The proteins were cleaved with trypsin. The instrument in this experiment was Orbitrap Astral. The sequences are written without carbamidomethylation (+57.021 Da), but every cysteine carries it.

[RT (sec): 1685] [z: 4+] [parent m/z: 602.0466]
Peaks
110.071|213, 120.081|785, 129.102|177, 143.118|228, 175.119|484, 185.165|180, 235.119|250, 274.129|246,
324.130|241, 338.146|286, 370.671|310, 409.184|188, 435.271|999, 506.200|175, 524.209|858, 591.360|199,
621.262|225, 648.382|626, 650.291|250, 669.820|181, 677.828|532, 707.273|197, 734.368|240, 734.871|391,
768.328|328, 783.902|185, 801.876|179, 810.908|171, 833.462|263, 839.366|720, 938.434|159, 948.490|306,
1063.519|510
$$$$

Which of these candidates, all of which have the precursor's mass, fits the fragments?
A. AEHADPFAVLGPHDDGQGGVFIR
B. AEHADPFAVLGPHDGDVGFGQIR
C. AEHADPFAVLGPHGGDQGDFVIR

A

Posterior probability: 99%
Ions assigned: 175.119 (y1), 435.271 (y3), 591.360 (y5), 648.382 (y6), 833.462 (y8), 948.490 (y9), 1063.519 (y10), 677.828 (y13++), 734.368 (y14++), 783.902 (y15++), 338.146 (b3), 409.184 (b4), 524.209 (b5), 621.262 (b6), 768.328 (b7), 839.366 (b8), 938.434 (b9), 810.908 (y16-NH3++), 506.200 (b5-H2O), 235.119 (PH internal), 324.130 (HAD internal), 110.071 (H immonium), 120.081 (F immonium), 734.871 (y14++ isotope)